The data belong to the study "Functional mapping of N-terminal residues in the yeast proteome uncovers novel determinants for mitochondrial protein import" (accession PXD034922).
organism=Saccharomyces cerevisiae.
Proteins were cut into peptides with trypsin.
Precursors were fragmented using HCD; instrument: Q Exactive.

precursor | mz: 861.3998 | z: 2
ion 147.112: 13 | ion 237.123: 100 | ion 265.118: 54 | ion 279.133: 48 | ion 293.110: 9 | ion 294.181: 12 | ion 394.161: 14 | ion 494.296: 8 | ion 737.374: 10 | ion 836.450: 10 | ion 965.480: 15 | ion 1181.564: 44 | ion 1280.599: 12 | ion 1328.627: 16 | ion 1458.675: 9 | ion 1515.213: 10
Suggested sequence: TYEFSEEVQDSLFK (near certain)
Modified residues: none; Molecular formula: C78H112N16O28; Calculated mass: 1720.7832 Da; Mass error: +1.1 ppm; Backbone bonds with an ion: 9 of 13; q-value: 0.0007; Organism: Saccharomyces cerevisiae; Precursor neutral mass: 1720.785 Da
Explained peaks: 147.112: y1 | 237.123: a2 | 265.118: b2 | 293.110: internal YE | 294.181: y2 | 394.161: b3 | 494.296: y4 | 737.374: y6 | 836.450: y7 | 965.480: y8 | 1181.564: y10 | 1328.627: y11